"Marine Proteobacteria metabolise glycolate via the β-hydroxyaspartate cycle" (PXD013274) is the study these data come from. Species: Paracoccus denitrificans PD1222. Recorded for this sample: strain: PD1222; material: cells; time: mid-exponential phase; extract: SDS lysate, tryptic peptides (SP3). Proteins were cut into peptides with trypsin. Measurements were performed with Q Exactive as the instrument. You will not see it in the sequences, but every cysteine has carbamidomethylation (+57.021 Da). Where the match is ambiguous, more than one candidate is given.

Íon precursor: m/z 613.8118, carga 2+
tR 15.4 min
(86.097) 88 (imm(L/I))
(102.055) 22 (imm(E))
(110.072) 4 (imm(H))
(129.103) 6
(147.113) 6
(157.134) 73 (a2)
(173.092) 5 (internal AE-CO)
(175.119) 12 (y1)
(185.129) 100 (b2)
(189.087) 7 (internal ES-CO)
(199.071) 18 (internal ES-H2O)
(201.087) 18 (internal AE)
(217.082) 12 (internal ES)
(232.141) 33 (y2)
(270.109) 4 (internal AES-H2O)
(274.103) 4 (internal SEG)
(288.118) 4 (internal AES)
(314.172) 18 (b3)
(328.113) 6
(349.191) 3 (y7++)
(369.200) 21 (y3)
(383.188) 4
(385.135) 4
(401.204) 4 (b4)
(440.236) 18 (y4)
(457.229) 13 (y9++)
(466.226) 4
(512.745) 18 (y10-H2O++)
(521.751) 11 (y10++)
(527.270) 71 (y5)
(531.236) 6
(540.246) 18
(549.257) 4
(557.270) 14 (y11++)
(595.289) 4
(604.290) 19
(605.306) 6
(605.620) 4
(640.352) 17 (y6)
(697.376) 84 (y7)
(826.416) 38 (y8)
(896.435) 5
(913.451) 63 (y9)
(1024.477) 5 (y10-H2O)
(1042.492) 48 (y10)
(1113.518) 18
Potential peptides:
  LAESEGLSAHGR, 0.99
Modified residues: none
Molecular formula: C50H83N17O19
Calculated monoisotopic mass: 1225.6051 Da
Error: +3.2 ppm
Share of listed intensity explained: 88%
Bonds covered: 11 of 11
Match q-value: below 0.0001
Source protein: Histidinol dehydrogenase (hisD, A1B3F7)
Protein positions: 411-422
Organism: Paracoccus denitrificans
Measured neutral mass: 1225.609 Da